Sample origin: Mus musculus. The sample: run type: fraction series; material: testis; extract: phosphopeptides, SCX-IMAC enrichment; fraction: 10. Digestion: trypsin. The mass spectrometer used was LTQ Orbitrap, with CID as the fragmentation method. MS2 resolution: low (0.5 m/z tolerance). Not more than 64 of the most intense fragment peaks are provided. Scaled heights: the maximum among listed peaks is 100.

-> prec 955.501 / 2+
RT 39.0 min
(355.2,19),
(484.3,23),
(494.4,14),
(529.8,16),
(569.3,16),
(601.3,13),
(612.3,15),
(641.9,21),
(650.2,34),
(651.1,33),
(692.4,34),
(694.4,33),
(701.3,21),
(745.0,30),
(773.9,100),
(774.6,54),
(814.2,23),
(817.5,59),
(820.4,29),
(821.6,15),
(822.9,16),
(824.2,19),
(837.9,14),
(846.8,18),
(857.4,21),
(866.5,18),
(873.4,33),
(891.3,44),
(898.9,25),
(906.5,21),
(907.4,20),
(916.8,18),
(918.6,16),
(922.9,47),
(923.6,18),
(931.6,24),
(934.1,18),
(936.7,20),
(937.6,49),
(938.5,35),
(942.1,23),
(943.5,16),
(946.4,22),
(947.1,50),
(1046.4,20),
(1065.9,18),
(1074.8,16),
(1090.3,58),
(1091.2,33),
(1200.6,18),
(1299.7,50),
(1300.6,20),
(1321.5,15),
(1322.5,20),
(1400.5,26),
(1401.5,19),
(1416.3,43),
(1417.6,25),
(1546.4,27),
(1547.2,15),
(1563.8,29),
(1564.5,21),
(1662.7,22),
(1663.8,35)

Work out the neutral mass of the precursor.
Take the m/z, subtract 1.00728, multiply what remains by 2, and you get 1908.987 Da.

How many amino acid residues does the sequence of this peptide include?
It contains 16 residues.

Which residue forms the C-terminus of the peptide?
K = lysine.

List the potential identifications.
[Acetyl]-AYSPQEEKDKVVFVTK
Probability correct: 0.99

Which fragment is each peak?
773.9 y13²⁺; 817.5 y14²⁺; 1090.3 b9; 1416.3 b12; 692.4 y6; 1091.2 b9+i; 820.4 y7; 1563.8 b13; 898.9 y15²⁺; 946.4 p-H2O²⁺; 1662.7 b14; 1046.4 y9-NH3; 1321.5 y11; 494.4 y4